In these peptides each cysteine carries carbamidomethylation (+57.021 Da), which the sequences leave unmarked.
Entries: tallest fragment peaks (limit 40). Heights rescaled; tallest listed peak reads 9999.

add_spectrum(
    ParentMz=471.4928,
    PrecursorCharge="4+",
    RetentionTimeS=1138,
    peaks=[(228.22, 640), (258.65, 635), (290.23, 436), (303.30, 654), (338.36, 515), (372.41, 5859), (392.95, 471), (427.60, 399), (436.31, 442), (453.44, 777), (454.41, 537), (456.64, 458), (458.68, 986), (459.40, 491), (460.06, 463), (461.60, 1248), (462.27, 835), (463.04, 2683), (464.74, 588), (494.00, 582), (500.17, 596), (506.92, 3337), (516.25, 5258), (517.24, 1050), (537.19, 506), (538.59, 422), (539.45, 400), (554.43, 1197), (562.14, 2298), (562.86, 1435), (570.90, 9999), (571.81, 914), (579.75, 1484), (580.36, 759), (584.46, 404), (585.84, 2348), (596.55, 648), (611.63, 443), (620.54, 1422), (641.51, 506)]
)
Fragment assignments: 570.90 b10++, 516.25 y4, 506.92 y9++, 585.84 y15+++, 620.54 b11++, 517.24 y4 isotope, 458.68 y8++, 290.23 y2
Match: KQEEKVEPGDVKPEDR 0.99
Calculated monoisotopic mass: 1881.9432 Da
Matched intensity: 45%
Cleavages seen: 7 of 15
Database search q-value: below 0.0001
Observed mass: 1881.942 Da
Residues the ladder does not order: Q2-E7, G9-D10, P13-E14, D15-R16

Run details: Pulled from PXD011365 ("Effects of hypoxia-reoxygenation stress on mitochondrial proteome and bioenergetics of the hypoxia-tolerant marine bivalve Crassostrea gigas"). Sample species: Magallana gigas. The sample: material: gill mitochondria; extract: phosphoprotein-enriched mitochondrial proteins. The digest was prepared with trypsin. The peptide ions were fragmented by CID. MS2 resolution: low (0.5 m/z tolerance).